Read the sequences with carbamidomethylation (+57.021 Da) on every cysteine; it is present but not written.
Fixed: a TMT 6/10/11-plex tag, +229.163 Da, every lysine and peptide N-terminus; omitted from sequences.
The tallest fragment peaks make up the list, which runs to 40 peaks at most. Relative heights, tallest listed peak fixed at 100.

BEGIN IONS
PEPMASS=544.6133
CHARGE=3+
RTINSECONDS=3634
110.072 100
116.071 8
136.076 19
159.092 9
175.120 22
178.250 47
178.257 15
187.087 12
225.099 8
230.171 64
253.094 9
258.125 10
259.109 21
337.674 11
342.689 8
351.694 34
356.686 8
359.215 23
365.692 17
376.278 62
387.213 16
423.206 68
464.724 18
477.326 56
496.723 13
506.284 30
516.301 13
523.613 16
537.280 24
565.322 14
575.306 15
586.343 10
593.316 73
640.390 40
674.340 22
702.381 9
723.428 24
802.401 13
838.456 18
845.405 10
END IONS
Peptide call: EFSHDM[Oxidation]YTK (confident)
Chemical formula: C67[13C]8H112N14[15N]2O22S | Calculated mass: 1630.8067 Da | Precursor error: +7.0 ppm | Intensity explained: 67% | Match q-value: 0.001 | Protein match: Uncharacterized protein (Dhaf_3204, B8G1H1)
Interpreted peaks: 110.072 [immonium H], 136.076 [immonium Y], 225.099 [internal SH], 230.171 [whole tag], 253.094 [internal HD], 356.686 [b4-H2O^2], 359.215 [b1], 365.692 [b4^2], 376.278 [y1], 423.206 [b5^2], 477.326 [y2], 496.723 [b6^2], 506.284 [b2], 565.322 [a3], 575.306 [b3-H2O], 593.316 [b3], 640.390 [y3], 723.428 [y4-CH4SO], 838.456 [y5-CH4SO], 845.405 [b5]

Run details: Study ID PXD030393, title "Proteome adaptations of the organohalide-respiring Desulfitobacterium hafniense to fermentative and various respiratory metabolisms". Sample source (organism): Desulfitobacterium hafniense DCB-2. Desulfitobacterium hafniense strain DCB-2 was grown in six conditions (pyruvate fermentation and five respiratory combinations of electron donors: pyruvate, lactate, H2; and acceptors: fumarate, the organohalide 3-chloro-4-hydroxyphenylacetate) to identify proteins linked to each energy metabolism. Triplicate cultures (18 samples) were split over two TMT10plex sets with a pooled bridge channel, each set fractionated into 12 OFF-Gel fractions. Cell pellets sonicated, SDS-solubilised, FASP digestion with Lys-C/trypsin, TMT10plex labelling, pooled, OFF-Gel fractionation into 12 fractions; nano RP C18 LC on Orbitrap Fusion Lumos, top-speed DDA with HCD. Recorded for this sample: strain: DCB-2; material: cells; extract: OFF-Gel peptide fraction; fraction: 05. Peptides were produced with trypsin as the protease. Spectra from Orbitrap Fusion Lumos, fragmentation method HCD.